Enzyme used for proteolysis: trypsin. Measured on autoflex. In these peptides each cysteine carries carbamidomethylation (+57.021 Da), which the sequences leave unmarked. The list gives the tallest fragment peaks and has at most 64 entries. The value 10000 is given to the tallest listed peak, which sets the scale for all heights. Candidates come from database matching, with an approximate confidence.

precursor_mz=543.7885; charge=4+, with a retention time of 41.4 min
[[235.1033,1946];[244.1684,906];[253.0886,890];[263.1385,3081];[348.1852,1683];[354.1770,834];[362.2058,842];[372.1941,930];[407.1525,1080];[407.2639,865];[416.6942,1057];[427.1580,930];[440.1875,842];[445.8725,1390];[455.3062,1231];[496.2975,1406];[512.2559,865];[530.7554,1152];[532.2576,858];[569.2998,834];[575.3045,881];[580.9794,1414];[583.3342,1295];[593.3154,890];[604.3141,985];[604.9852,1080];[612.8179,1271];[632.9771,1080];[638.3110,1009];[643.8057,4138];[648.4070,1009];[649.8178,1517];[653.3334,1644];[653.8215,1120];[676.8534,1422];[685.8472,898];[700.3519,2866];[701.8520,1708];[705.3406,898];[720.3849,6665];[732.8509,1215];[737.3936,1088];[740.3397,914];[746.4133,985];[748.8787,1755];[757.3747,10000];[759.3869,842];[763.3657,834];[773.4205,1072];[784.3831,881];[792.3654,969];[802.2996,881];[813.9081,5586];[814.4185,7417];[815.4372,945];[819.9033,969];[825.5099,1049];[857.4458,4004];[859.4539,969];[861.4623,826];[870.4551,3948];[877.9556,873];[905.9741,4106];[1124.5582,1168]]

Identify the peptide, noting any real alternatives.
VVYALLNLYEHHHSAHLR [firm]

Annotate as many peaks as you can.
  263.1385 VY internal
  362.2058 b3
  496.2975 y4
  583.3342 y5
  604.3141 y15(3+)
  643.8057 y10(2+)
  700.3519 y11(2+)
  720.3849 y6
  757.3747 y12(2+)
  813.9081 y13(2+)
  857.4458 y7
  861.4623 y14-H2O(2+)
  870.4551 y14(2+)
  905.9741 y15(2+)

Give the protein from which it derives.
Lanosterol synthase (LSS, P48449), residues 295 to 312.

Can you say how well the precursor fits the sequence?
From the calculated m/z, 543.7920, an error of -6.4 ppm follows.

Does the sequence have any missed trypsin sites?
It has none.